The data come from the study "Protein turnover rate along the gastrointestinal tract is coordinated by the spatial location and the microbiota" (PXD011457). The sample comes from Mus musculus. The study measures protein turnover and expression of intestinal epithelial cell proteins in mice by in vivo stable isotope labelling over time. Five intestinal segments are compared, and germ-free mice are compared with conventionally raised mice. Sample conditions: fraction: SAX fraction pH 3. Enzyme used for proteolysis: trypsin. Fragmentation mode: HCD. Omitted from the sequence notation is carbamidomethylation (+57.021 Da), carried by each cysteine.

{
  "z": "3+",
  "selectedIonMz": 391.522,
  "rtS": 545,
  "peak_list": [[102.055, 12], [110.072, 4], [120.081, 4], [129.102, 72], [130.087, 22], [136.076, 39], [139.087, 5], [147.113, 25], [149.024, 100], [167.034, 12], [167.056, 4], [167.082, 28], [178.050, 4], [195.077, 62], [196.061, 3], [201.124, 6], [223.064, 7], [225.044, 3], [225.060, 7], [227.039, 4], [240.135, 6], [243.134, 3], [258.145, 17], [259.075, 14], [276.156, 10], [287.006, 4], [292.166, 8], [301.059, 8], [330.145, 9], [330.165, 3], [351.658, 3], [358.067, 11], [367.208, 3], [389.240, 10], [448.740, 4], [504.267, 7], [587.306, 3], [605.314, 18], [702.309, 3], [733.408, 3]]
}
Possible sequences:
- EM[Oxidation]YKTDLEK (prob. 99%)
Modifications: oxidation on M2
Formula: C50H81N11O19S
Calculated mass: 1171.5431 Da
Share of listed intensity explained: 46%
Bond coverage: 7 of 8
Organism: Mus musculus
Neutral mass: 1171.544 Da
Residues the ladder does not order: E1-M2
Peak labels: 147.113 (y1+), 276.156 (y2+), 389.240 (y3+), 504.267 (y4+), 605.314 (y5+), 733.408 (y6+), 367.208 (y6++), 448.740 (y7++), 129.102 (y1-H2O+), 130.087 (y1-NH3+), 258.145 (y2-H2O+), 587.306 (y5-H2O+), 259.075 (b2-H2O+), 102.055 (a1+), 330.165 (int(TDL)), 136.076 (Y immonium)